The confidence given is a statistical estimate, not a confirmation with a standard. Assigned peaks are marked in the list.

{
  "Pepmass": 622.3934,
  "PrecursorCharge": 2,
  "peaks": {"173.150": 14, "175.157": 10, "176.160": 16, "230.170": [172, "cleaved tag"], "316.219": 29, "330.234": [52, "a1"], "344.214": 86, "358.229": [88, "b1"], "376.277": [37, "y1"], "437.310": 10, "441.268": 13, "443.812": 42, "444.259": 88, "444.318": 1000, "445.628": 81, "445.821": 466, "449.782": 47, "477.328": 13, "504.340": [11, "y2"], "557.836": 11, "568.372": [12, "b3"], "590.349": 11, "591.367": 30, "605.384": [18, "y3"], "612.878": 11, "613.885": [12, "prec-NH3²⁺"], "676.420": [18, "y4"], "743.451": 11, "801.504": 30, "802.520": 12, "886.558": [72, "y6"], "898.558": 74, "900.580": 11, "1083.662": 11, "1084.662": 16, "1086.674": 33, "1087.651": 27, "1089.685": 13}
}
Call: [+229.1629]-QPLATQK[+229.1629] - 90%
Formula: C50[13C]8H100N12[15N]2O15
Theoretical neutral mass: 1242.7702 Da
Mass error: +1.7 ppm
Share of listed intensity explained: 18%
Backbone bonds with an ion: 5 of 6
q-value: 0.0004
Source protein: Microtubule-associated protein 1B (Map1b, P15205)
Position in protein: 513-519
Species: Rattus norvegicus
Neutral mass: 1242.772 Da
Residues the ladder does not order: P2-L3

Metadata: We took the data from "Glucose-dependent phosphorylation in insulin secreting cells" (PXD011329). Sample: Rattus norvegicus. The proteins were cleaved with trypsin. Instrument used: LTQ Orbitrap Elite.